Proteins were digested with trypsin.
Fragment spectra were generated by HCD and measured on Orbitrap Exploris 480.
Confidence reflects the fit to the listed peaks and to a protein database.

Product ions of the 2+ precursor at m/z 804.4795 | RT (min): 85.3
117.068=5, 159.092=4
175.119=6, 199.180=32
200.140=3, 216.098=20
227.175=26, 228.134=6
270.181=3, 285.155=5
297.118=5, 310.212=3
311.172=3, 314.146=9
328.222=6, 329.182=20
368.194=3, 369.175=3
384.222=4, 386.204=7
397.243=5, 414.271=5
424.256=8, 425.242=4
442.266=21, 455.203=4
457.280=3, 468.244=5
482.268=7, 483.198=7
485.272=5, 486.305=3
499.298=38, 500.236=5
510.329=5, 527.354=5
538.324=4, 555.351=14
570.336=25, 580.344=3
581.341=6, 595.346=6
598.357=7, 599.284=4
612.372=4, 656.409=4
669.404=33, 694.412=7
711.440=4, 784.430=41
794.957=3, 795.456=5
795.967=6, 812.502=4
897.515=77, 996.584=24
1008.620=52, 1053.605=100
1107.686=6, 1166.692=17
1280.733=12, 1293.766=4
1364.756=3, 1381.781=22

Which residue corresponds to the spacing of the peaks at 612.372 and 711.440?
The residue matching the gap of 99.068 is valine (V), residue mass 99.068.

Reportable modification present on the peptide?
Nope.

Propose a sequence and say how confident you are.
IITNLGVLDVAPGGLR
Conf.: 0.99
Competing matches: none

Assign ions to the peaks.
mz,ion
175.119,y1
199.180,a2
200.140,int NL-CO
216.098,int TN
227.175,b2
228.134,int NL
270.181,int LGV
285.155,int NLG
310.212,b3-H2O
311.172,int ITN-H2O
328.222,b3
329.182,int ITN
384.222,int NLGV
386.204,int TNLG
414.271,a4
424.256,b4-H2O
425.242,b4-NH3
442.266,b4
482.268,y5-NH3
499.298,y5
527.354,a5
538.324,b5-NH3
555.351,b5
570.336,y6
595.346,b6-NH3
612.372,b6
669.404,y7
694.412,b7-NH3
711.440,b7
784.430,y8
795.967,prec-NH3++
897.515,y9
996.584,y10
1053.605,y11
1166.692,y12
1280.733,y13
1364.756,y14-NH3
1381.781,y14

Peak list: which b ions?
b2, b3, b4, b5, b6 and b7.

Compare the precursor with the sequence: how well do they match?
Using the theoretical m/z of 804.4776, one obtains an error of +2.4 ppm.

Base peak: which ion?
m/z 1053.605 is assigned as y11, that is, the last 11 residues (GVLDVAPGGLR), charge 1+.